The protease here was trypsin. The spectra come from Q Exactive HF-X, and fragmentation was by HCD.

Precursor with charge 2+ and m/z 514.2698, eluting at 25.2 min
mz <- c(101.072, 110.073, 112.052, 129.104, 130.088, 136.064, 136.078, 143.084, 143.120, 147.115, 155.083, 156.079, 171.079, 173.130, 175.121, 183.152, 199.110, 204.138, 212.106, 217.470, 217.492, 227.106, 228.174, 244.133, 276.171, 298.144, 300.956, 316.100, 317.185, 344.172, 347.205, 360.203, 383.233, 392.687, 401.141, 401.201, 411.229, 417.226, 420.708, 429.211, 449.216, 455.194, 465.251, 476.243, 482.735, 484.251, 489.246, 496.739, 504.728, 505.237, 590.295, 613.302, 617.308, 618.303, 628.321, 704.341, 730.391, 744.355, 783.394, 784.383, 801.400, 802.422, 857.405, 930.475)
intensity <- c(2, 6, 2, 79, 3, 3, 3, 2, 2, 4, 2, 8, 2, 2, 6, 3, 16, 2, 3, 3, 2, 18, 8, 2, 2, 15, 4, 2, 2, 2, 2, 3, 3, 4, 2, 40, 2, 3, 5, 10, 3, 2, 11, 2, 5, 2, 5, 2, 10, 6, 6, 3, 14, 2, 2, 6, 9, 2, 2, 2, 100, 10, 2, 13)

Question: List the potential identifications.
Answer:
1. PEAIQENAR	0.99

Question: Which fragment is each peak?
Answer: y1+ 175.121, y3+ 360.203, y4+ 489.246, y5+ 617.308, y6+ 730.391, y8+ 930.475, b2+ 227.106, b3+ 298.144, b4+ 411.229, a2+ 199.110, a4+ 383.233, immonium Q 101.072

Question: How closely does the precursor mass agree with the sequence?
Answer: Taking 514.2620 as the calculated m/z, the error equals +15.2 ppm.

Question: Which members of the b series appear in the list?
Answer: b2, b3 and b4.

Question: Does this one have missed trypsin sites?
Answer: It has none.

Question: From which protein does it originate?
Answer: Alanine racemase (alr, A0AB35FXI2, Leuconostoc gelidum), residues 19 to 27.